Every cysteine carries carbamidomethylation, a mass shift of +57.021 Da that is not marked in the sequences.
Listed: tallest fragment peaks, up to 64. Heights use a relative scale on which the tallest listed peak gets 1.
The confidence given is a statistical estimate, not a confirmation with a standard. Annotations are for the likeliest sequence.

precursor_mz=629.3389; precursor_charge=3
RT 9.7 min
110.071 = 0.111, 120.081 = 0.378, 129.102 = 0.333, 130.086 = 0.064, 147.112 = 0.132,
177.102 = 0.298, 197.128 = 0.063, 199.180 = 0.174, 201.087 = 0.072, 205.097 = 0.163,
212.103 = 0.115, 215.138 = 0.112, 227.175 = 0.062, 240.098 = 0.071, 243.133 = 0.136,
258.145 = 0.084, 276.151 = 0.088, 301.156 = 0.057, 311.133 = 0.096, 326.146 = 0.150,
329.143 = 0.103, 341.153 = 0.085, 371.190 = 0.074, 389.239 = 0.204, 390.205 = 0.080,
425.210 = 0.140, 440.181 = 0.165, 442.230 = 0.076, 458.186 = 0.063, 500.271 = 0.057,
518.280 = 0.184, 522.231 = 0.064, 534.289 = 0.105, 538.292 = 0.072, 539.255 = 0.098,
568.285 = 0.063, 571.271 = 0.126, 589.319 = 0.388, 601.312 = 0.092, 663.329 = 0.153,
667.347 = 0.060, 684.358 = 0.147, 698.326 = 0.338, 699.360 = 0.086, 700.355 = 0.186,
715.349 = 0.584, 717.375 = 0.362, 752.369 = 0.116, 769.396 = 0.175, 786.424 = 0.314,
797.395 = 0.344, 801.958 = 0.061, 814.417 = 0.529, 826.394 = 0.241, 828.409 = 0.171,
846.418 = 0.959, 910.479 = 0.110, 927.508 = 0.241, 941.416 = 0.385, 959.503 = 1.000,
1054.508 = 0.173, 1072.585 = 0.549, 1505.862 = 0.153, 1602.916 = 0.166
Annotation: y1+ (147.112); y2+ (276.151); y3+ (389.239); y4+ (518.280); y5+ (589.319); y6+ (717.375); y7+ (846.418); y8+ (959.503); y9+ (1072.585); b5+ (601.312); b5++ (301.156); b6+ (715.349); b7+ (814.417); b8+ (927.508); y1-H2O+ (129.102); y1-NH3+ (130.086); y2-H2O+ (258.145); y4-H2O+ (500.271); y6-H2O+ (699.360); y6-NH3+ (700.355); y7-H2O+ (828.409); b6-NH3+ (698.326); b7-NH3+ (797.395); b8-NH3+ (910.479); a7+ (786.424); int. LI-CO (199.180); int. AE (201.087); int. NP (212.103); int. IE-CO (215.138); int. LI (227.175); int. IE (243.133); int. EQA-H2O (311.133); int. NPN (326.146); int. EQA (329.143); int. IEQ (371.190); int. PNNV (425.210); int. IEQA (442.230); int. EQAE (458.186); imm(F) (120.081)
Suggested sequence: FKNPNNVLIEQAELEK (high)
Modifications: none; Chemical formula: C84H136N22O27; Calculated mass: 1884.9945 Da; Mass error: +0.2 ppm; Intensity explained: 73%; Measured neutral mass: 1884.995 Da

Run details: Digestion: trypsin. Acquired on Orbitrap Fusion Lumos.